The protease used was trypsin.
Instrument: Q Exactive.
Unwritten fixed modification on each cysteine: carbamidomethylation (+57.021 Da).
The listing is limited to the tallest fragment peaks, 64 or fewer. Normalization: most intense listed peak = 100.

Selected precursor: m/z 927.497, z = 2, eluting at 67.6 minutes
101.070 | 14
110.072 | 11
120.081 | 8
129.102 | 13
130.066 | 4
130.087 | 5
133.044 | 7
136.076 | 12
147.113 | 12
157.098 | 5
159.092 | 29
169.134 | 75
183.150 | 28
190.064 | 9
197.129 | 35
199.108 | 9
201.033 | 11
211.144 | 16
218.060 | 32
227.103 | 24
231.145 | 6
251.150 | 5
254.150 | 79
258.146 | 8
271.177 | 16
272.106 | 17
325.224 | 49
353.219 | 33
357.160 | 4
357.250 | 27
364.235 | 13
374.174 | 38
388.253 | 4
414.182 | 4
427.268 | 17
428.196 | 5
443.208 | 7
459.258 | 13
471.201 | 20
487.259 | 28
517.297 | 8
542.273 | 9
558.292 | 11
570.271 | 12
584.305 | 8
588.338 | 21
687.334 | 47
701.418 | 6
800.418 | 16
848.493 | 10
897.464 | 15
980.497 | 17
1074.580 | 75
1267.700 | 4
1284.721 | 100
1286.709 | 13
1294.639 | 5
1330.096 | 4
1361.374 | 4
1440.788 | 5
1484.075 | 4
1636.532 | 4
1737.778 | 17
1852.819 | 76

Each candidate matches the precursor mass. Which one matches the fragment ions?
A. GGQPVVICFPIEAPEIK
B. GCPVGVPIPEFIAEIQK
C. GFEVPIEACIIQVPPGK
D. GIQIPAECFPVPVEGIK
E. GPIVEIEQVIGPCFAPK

B

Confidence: 99%
Assignments: y11 1284.721; int(PVG) 254.150; y9 1074.580; int(PEFIAE) 687.334; int(PVGV) 353.219; b2 218.060; y5 588.338; b5 471.201; imm Q 101.070; y1-H2O 129.102; b6 570.271; y1 147.113; int(PEFIA) 558.292; y7 848.493; a6 542.273; a2 190.064; imm F 120.081; y4 517.297; int(PIPEF) 584.305; y2-NH3 258.146; imm C(cam) 133.044; a5 443.208; y6 701.418; y1-NH3 130.087; y13 1440.788; y11-NH3 1267.700; y3 388.253; b4 414.182; int(CPV) 357.160